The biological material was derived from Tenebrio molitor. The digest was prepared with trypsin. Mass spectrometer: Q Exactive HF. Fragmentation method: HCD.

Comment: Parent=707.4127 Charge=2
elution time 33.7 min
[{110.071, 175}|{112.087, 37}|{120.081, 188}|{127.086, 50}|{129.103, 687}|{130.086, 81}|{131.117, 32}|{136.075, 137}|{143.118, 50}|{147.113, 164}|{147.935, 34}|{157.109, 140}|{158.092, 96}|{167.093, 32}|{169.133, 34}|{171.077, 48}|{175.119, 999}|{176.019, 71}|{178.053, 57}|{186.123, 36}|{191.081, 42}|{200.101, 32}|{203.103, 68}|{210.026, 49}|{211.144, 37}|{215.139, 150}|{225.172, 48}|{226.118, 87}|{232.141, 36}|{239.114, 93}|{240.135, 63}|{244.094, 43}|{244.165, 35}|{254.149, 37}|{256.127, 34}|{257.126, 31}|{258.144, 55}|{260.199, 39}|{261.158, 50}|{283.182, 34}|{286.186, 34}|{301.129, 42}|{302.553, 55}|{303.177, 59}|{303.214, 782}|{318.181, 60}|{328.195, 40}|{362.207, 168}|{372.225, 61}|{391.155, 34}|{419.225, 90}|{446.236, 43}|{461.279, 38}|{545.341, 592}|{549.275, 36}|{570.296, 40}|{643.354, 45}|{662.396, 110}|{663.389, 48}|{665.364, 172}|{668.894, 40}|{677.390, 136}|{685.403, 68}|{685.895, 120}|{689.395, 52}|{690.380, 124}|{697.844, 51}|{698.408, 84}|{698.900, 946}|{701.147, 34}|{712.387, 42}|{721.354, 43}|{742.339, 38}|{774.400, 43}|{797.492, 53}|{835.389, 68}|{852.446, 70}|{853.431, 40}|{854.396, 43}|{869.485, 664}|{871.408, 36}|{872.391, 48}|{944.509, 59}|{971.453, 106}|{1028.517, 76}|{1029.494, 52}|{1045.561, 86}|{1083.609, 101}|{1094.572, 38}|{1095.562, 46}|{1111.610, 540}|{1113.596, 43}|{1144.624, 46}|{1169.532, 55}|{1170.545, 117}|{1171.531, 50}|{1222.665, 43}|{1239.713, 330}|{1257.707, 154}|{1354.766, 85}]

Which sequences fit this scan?
#1 RLVTAVNDIEKR (0.99)

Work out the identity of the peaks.
- Imm-R-NH3, 112.087
- y1-H2O+, 157.109
- y1-NH3+, 158.092
- y1+, 175.119
- internal EK-H2O, 240.135
- internal EK, 258.144
- y2-NH3+, 286.186
- y2+, 303.214
- y4+, 545.341
- prec-H2O++, 698.408
- prec-NH3++, 698.900
- y6+, 774.400
- b8-NH3+, 852.446
- b8+, 869.485
- y8+, 944.509
- y9+, 1045.561
- a10+, 1083.609
- b10-NH3+, 1094.572
- b10+, 1111.610
- y10+, 1144.624
- b11-NH3+, 1222.665
- b11+, 1239.713
- y11+, 1257.707

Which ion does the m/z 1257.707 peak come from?
The m/z 1257.707 peak is y11+, meaning the last 11 residues (LVTAVNDIEKR), charge 1+.

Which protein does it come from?
arginine kinase (GEV33_003663, A0A8J6LH90), residues 244 to 255; the same sequence is also encoded elsewhere (other genes: 1).